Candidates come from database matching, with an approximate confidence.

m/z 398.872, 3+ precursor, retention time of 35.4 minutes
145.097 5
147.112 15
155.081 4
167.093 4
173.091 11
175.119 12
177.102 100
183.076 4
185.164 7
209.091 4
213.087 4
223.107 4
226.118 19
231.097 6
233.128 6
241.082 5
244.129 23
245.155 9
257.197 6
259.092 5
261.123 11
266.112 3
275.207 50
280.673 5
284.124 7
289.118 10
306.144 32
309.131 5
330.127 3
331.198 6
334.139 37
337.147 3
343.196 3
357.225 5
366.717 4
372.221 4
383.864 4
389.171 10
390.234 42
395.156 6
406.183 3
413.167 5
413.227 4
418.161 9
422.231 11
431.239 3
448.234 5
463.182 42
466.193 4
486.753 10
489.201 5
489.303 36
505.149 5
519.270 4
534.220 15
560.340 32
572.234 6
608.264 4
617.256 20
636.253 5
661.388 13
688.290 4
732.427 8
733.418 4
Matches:
1) [Carbamidomethyl]-FEEATAVDKK | 75%
2) something else | 25%
Precursor neutral mass: 1193.594 Da
What each peak is: 177.102 = a1, 275.207 = y2, 463.182 = b3, 390.234 = y3, 334.139 = b2, 489.303 = y4, 306.144 = a2, 560.340 = y5, 244.129 = internal DK, 617.256 = b5-H2O, 147.112 = y1, 534.220 = b4, 661.388 = y6, 422.231 = y8-H2O(2+), 173.091 = internal AT, 486.753 = y9-H2O(2+), 245.155 = y4(2+), 732.427 = y7, 231.097 = internal EE-CO, 331.198 = y6(2+), 257.197 = y2-H2O, 241.082 = internal EE-H2O, 280.673 = y5(2+), 259.092 = internal EE, 145.097 = internal AT-CO, 155.081 = internal AT-H2O, 372.221 = y3-H2O, 688.290 = b6-H2O, 366.717 = y7(2+), 431.239 = y8(2+), 343.196 = internal VDK, 330.127 = internal EEA

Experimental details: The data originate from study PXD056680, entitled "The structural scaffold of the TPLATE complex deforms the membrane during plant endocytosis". The analysed material came from Arabidopsis thaliana. Digested with trypsin.